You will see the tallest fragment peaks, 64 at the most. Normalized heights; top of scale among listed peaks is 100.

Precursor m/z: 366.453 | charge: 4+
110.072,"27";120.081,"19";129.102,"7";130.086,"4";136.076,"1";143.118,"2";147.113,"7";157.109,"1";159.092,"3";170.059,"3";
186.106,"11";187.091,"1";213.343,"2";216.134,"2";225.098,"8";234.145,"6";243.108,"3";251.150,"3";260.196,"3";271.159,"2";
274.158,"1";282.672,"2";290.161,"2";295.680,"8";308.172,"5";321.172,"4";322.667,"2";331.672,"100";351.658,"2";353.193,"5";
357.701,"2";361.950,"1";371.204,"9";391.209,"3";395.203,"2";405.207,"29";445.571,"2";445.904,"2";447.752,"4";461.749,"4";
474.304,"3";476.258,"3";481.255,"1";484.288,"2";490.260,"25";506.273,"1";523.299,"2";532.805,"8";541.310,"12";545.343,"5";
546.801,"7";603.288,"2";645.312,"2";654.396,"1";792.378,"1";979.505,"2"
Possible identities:
  RRFSDFLGLHSK - 99%
Modifications: none
Chemical formula: C66H103N21O17
Explained intensity: 82%
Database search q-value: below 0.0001
Taxon: Mus musculus
Precursor neutral mass: 1461.783 Da
Fragment annotation:
110.072,"27" (imm. H);120.081,"19" (imm. F);129.102,"7" (y1-H2O+);130.086,"4" (y1-NH3+);136.076,"1" (?);143.118,"2" (?);147.113,"7" (y1+);157.109,"1" (b2++);159.092,"3" (?);170.059,"3" (?);
186.106,"11" (y3++);187.091,"1" (?);213.343,"2" (?);216.134,"2" (y2-H2O+);225.098,"8" (int(HS));234.145,"6" (y2+);243.108,"3" (?);251.150,"3" (int(LH));260.196,"3" (?);271.159,"2" (y5++);
274.158,"1" (b4++);282.672,"2" (?);290.161,"2" (?);295.680,"8" (?);308.172,"5" (b7+++);321.172,"4" (?);322.667,"2" (b5-H2O++);331.672,"100" (b5++);351.658,"2" (?);353.193,"5" (y3-H2O+);
357.701,"2" (?);361.950,"1" (parent-H2O++++);371.204,"9" (y3+);391.209,"3" (int(RFS));395.203,"2" (int(GLHS));405.207,"29" (b6++);445.571,"2" (?);445.904,"2" (?);447.752,"4" (?);461.749,"4" (b7++);
474.304,"3" (?);476.258,"3" (?);481.255,"1" (b8-H2O++);484.288,"2" (y4+);490.260,"25" (b8++);506.273,"1" (?);523.299,"2" (y5-H2O+);532.805,"8" (?);541.310,"12" (y5+);545.343,"5" (?);
546.801,"7" (b9++);603.288,"2" (?);645.312,"2" (b5-NH3+);654.396,"1" (y6+);792.378,"1" (b6-NH3+);979.505,"2" (b8+)

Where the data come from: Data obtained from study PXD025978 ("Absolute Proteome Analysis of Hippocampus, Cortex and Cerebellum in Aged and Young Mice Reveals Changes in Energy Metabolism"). Taxonomy: Mus musculus. Sample conditions: strain: C57BL/10J; extract: SDS lysate, MED FASP LysC and trypsin digest. The digestion used trypsin. Tandem mass spectra were obtained on Q Exactive HF by means of HCD fragmentation.